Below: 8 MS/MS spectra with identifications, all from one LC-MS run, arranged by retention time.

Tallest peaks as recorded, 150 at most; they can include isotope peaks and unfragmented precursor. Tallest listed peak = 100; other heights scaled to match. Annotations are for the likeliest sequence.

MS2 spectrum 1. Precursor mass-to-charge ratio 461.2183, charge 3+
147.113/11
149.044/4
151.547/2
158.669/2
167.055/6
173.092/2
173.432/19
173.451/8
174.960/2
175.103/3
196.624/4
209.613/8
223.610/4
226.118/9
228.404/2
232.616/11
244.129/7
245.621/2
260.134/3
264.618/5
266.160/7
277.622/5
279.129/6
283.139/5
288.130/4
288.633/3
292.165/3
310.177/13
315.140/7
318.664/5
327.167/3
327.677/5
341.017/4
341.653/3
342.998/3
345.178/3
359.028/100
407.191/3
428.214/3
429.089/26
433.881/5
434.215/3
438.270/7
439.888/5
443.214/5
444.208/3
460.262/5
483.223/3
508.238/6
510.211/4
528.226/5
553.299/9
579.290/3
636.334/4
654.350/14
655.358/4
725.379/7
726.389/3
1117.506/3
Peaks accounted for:
147.113 → y1 +K
310.177 → y2 +Y
438.270 → y3 +K
553.299 → y4 +D
654.350 → y5 +T
327.677 → y5++
725.379 → y6 +A
266.160 → b2 +HK
528.226 → b4 +M[+15.9949]D
264.618 → b4++
292.165 → y2-H2O
636.334 → y5-H2O
510.211 → b4-H2O
439.888 → prec-CH4SO+++
327.167 → internal-TDK-H2O
345.178 → internal-TDK
407.191 → internal-DKY
508.238 → internal-TDKY
655.358 → y5 isotope
726.389 → y6 isotope
Peptide: HKM[+15.9949]DEATDKYK 0.99

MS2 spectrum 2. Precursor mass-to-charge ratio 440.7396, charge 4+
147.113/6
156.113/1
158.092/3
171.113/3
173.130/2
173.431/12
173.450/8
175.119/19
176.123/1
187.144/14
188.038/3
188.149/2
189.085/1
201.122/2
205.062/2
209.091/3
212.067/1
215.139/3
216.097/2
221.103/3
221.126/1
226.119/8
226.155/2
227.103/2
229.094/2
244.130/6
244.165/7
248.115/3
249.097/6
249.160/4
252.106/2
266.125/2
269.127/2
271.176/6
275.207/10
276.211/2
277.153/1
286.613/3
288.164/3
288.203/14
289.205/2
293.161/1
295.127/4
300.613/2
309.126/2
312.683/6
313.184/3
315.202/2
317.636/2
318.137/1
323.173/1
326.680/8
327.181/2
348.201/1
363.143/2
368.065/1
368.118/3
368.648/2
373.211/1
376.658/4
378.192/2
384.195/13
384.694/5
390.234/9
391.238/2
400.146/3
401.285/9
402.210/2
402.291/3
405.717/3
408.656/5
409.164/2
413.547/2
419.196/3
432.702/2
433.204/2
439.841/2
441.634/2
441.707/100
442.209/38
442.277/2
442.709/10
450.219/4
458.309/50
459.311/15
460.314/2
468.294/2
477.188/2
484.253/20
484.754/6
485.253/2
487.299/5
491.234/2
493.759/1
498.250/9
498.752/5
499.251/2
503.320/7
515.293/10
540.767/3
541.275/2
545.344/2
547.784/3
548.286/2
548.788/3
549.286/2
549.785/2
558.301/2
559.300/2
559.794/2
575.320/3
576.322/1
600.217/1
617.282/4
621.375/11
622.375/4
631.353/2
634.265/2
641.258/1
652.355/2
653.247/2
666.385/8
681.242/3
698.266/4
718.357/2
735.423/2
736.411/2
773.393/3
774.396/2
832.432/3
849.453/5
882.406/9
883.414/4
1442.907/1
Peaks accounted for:
147.113 → y1 +K
275.207 → y2 +K
390.234 → y3 +D
503.320 → y4 +I
666.385 → y5 +Y
558.301 → y14+++
402.210 → b4
515.293 → b5 +I
652.355 → b6 +H
326.680 → b6++
384.195 → b7++ +D
882.406 → b8 +D
498.250 → b9++ +I
547.784 → b10++ +V
373.211 → y3-NH3
432.702 → b8-H2O++
487.299 → a5
368.118 → internal-HDD
276.211 → y2 isotope
327.181 → b6++ isotope
384.694 → b7++ isotope
391.238 → y3 isotope
433.204 → b8-H2O++ isotope
498.752 → b9++ isotope
499.251 → b9++ 2nd isotope
548.286 → b10++ isotope
548.788 → b10++ 2nd isotope
549.286 → b10++ 3rd isotope
883.414 → b8 isotope
Peptide: SRTGIHDDIVYIDKK 0.99

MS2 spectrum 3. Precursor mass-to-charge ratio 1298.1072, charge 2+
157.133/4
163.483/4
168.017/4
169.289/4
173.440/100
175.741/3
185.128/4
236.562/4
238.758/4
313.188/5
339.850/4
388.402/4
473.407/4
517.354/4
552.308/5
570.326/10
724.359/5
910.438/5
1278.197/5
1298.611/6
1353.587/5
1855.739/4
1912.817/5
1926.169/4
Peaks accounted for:
724.359 → y5
910.438 → y7 +AD
1912.817 → y16
185.128 → b2 +AI
313.188 → b3 +Q
570.326 → b5 +KE
552.308 → b5-H2O
157.133 → a2
Peptide: AIQKELGEEEDINSEADEYREK 0.90

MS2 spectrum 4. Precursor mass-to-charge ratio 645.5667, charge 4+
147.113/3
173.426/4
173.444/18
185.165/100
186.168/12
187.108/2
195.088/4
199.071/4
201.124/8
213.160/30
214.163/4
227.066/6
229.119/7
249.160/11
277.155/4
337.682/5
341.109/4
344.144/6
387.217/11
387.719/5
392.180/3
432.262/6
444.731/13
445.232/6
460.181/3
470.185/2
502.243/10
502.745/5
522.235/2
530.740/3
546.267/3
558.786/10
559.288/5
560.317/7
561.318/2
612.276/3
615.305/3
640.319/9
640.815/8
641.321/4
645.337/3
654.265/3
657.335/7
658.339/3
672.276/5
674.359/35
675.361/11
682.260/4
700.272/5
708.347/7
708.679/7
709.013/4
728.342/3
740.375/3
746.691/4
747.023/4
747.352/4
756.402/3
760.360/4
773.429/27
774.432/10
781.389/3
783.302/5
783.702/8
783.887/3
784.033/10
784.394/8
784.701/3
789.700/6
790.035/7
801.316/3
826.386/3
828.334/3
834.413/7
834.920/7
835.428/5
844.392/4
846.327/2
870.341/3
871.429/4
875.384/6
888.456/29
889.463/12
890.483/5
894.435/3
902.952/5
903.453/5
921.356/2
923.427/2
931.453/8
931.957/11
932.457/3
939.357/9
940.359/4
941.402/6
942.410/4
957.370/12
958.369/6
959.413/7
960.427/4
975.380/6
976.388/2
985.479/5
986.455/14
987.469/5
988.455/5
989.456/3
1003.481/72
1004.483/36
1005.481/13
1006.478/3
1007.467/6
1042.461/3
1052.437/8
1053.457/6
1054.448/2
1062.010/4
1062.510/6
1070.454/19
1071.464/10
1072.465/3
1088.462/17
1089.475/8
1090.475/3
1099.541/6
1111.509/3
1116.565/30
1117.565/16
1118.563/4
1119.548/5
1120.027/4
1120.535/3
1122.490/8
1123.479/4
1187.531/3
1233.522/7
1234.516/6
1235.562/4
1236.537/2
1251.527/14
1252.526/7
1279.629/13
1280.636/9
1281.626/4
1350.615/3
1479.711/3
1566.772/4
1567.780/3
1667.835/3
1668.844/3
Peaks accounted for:
147.113 → y1 +K
432.262 → y3 +RE
560.317 → y4 +Q
674.359 → y5 +N
337.682 → y5++
773.429 → y6 +V
387.217 → y6++
888.456 → y7 +D
444.731 → y7++
1003.481 → y8 +D
502.243 → y8++
1116.565 → y9 +I
558.786 → y9++
1279.629 → y10 +Y
640.319 → y10++
740.375 → y12++ +SL
1566.772 → y13 +S
783.887 → y13++
1667.835 → y14 +T
834.413 → y14++
902.952 → y15++ +H
931.453 → y16++ +G
1062.010 → y19++ +GGF
708.347 → y19+++
746.691 → y20+++ +D
789.700 → y21+++ +E
213.160 → b2 +LV
1187.531 → b12
657.335 → y5-NH3
756.402 → y6-NH3
871.429 → y7-NH3
985.479 → y8-H2O
986.455 → y8-NH3
1099.541 → y9-NH3
894.435 → y15-NH3++
185.165 → a2
195.088 → internal-GH
201.124 → internal-SL
229.119 → internal-VE
249.160 → internal-LY-CO
277.155 → internal-LY
344.144 → internal-VED
392.180 → internal-YID
186.168 → a2 isotope
214.163 → b2 isotope
387.719 → y6++ isotope
445.232 → y7++ isotope
502.745 → y8++ isotope
559.288 → y9++ isotope
561.318 → y4 isotope
658.339 → y5-NH3 isotope
675.361 → y5 isotope
708.679 → y19+++ isotope
709.013 → y19+++ 2nd isotope
747.023 → y20+++ isotope
747.352 → y20+++ 2nd isotope
774.432 → y6 isotope
790.035 → y21+++ isotope
834.920 → y14++ isotope
835.428 → y14++ 2nd isotope
889.463 → y7 isotope
903.453 → y15++ isotope
931.957 → y16++ isotope
932.457 → y16++ 2nd isotope
1004.483 → y8 isotope
1005.481 → y8 2nd isotope
1006.478 → y8 3rd isotope
1062.510 → y19++ isotope
1117.565 → y9 isotope
1118.563 → y9 2nd isotope
1280.636 → y10 isotope
1567.780 → y13 isotope
1668.844 → y14 isotope
Peptide: LVEDGGFGHTSSLYIDDVNQREK 0.99

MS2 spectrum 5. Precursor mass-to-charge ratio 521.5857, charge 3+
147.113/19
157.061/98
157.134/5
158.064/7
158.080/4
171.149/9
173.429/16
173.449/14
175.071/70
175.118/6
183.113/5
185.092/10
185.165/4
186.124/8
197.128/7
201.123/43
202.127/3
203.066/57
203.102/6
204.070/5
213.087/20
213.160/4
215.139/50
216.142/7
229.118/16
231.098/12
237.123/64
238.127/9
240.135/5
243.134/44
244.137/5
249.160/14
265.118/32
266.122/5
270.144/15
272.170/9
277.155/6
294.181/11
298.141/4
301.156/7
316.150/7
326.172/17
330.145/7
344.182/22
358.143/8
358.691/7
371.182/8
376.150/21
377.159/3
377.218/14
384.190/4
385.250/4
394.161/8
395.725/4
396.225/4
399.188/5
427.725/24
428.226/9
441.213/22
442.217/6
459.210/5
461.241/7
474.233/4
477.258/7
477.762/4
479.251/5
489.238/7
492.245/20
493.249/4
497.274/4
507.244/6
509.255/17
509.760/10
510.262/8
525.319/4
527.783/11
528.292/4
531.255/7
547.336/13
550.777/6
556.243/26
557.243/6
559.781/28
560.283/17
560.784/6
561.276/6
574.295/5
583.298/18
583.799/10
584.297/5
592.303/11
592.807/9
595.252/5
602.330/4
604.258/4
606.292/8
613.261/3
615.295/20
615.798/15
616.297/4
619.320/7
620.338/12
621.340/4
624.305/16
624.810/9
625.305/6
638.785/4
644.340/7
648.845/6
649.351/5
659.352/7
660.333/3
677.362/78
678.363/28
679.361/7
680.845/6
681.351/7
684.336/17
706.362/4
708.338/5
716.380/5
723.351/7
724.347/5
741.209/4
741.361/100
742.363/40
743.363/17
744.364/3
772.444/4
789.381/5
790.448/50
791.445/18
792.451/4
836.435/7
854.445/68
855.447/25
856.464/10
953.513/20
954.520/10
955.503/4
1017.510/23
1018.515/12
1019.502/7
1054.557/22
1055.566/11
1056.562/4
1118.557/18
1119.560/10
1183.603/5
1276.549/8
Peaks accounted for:
147.113 → y1 +K
294.181 → y2 +F
441.213 → y3 +M[+15.9949]
556.243 → y4 +D
684.336 → y5 +K
741.361 → y6 +G
371.182 → y6++
854.445 → y7 +L
427.725 → y7++
1017.510 → y8 +Y
509.255 → y8++
1118.557 → y9 +T
559.781 → y9++
624.305 → y10++ +E
680.845 → y11++ +L
203.066 → b2 +SD
316.150 → b3 +L
277.155 → y2-NH3
377.218 → y3-CH4SO
492.245 → y4-CH4SO
620.338 → y5-CH4SO
677.362 → y6-CH4SO
723.351 → y6-H2O
790.448 → y7-CH4SO
836.435 → y7-H2O
395.725 → y7-CH4SO++
953.513 → y8-CH4SO
477.258 → y8-CH4SO++
1054.557 → y9-CH4SO
527.783 → y9-CH4SO++
550.777 → y9-H2O++
1183.603 → y10-CH4SO
592.303 → y10-CH4SO++
615.295 → y10-H2O++
648.845 → y11-CH4SO++
298.141 → b3-H2O
175.071 → a2
326.172 → internal-LET-H2O
344.182 → internal-LET
376.150 → internal-ETY-H2O
394.161 → internal-ETY
459.210 → internal-DLET
507.244 → internal-LETY
204.070 → b2 isotope
428.226 → y7++ isotope
442.217 → y3 isotope
477.762 → y8-CH4SO++ isotope
493.249 → y4-CH4SO isotope
509.760 → y8++ isotope
510.262 → y8++ 2nd isotope
557.243 → y4 isotope
560.283 → y9++ isotope
560.784 → y9++ 2nd isotope
592.807 → y10-CH4SO++ isotope
615.798 → y10-H2O++ isotope
616.297 → y10-H2O++ 2nd isotope
621.340 → y5-CH4SO isotope
624.810 → y10++ isotope
649.351 → y11-CH4SO++ isotope
678.363 → y6-CH4SO isotope
679.361 → y6-CH4SO 2nd isotope
681.351 → y11++ isotope
742.363 → y6 isotope
743.363 → y6 2nd isotope
744.364 → y6 3rd isotope
791.445 → y7-CH4SO isotope
792.451 → y7-CH4SO 2nd isotope
855.447 → y7 isotope
954.520 → y8-CH4SO isotope
1018.515 → y8 isotope
1055.566 → y9-CH4SO isotope
1056.562 → y9-CH4SO 2nd isotope
1119.560 → y9 isotope
Peptide: SDLETYLGKDM[+15.9949]FK 0.99

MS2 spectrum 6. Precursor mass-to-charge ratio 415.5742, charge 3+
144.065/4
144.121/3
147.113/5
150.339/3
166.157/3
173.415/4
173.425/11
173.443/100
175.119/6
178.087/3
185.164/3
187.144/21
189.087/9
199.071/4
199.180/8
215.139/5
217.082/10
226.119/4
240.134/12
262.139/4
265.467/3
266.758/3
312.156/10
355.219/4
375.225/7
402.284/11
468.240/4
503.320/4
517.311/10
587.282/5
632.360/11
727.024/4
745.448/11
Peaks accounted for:
147.113 → y1 +K
262.139 → y2 +D
375.225 → y3 +I
503.320 → y4 +K
632.360 → y5 +E
745.448 → y6 +I
Peptide: GIDTLIEKIDK 0.90

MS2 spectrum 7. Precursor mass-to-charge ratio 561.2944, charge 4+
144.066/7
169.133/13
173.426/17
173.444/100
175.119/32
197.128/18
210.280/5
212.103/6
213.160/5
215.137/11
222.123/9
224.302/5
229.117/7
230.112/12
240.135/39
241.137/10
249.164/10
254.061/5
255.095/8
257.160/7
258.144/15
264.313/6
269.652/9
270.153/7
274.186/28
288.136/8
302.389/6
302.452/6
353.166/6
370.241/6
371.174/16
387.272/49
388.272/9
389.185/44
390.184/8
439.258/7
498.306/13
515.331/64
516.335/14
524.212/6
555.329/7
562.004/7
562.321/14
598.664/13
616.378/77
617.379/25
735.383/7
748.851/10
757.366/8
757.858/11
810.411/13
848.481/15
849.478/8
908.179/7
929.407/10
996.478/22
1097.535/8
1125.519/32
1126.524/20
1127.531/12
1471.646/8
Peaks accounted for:
175.119 → y1 +R
274.186 → y2 +V
387.272 → y3 +L
515.331 → y4 +Q
616.378 → y5 +T
258.144 → b2 +EK
389.185 → b3 +M
257.160 → y2-NH3
370.241 → y3-NH3
498.306 → y4-NH3
240.135 → b2-H2O
371.174 → b3-H2O
810.411 → b7-NH3
169.133 → internal-PV-CO
197.128 → internal-PV
212.103 → internal-TQ-H2O
213.160 → internal-LV
215.137 → internal-IT
229.117 → internal-VE
230.112 → internal-TQ
439.258 → internal-PVEL
241.137 → b2-H2O isotope
388.272 → y3 isotope
516.335 → y4 isotope
617.379 → y5 isotope
Peptide: EKMPVELYHAGEEITQLVR 0.90

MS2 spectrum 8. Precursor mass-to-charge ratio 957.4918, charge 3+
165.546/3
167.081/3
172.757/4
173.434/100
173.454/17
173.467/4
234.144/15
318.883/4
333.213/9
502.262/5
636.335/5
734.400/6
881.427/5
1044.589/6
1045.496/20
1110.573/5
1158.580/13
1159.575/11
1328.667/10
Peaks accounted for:
234.144 → y2 +SK
333.213 → y3 +V
734.400 → y7
881.427 → y8 +M[+15.9949]
1328.667 → y13
1045.496 → b9
1158.580 → b10 +L
636.335 → b11++ +I
1159.575 → b10 isotope
Peptide: KFNQPSVEDLIATVGYGGIM[+15.9949]SSQVVSK 0.90

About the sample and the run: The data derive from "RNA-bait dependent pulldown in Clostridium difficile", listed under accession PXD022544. Source species: Clostridioides difficile 630. Sample conditions: strain: 630; material: cell lysate; extract: RNA-bait pull-down eluate (streptavidin beads). The enzyme used for digestion was trypsin. Recorded with HCD fragmentation (instrument: Orbitrap Fusion).